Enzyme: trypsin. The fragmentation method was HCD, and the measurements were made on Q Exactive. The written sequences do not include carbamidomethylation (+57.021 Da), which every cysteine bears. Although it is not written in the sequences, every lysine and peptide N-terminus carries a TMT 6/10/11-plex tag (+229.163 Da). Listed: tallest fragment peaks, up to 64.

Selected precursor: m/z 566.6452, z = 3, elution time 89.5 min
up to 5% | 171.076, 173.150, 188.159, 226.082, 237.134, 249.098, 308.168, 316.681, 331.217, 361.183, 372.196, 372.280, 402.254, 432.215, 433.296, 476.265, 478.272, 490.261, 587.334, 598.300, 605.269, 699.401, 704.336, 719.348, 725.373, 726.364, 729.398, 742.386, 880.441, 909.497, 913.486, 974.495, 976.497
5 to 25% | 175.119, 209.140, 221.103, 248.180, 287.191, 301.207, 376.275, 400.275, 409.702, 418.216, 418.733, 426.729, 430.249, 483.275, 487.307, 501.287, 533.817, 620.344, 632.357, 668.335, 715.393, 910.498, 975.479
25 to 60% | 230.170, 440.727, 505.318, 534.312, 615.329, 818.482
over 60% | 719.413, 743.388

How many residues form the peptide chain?
Number of residues: 11.

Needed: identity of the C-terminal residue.
Lysine, i.e. K.

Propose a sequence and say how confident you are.
  AEANQHVVDEK (0.99)

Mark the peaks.
743.388 [b5]; 719.413 [y4]; 230.170 [cleaved tag]; 505.318 [y2]; 615.329 [b4]; 440.727 [b6 2+]; 818.482 [y5]; 620.344 [y3]; 430.249 [b2]; 376.275 [y1]; 715.393 [a5]; 501.287 [b3]; 487.307 [y2-H2O]; 209.140 [HV-CO internal]; 301.207 [b1]; 483.275 [b3-H2O]; 587.334 [a4]; 432.215 [b6-NH3 2+]; 880.441 [b6]; 726.364 [b5-NH3]; 490.261 [b7 2+]; 237.134 [HV internal]; 725.373 [b5-H2O]; 478.272 [y6 2+]; 402.254 [a2]; 598.300 [b4-NH3]

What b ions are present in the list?
b1, b2, b3, b4, b5, b6 and b7.

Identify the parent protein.
Regulator of G-protein signaling 19 (RGS19, P49795), residues 128 to 138.

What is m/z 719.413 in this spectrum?
m/z 719.413 is due to y4, that is, the last 4 residues (VDEK), charge 1+.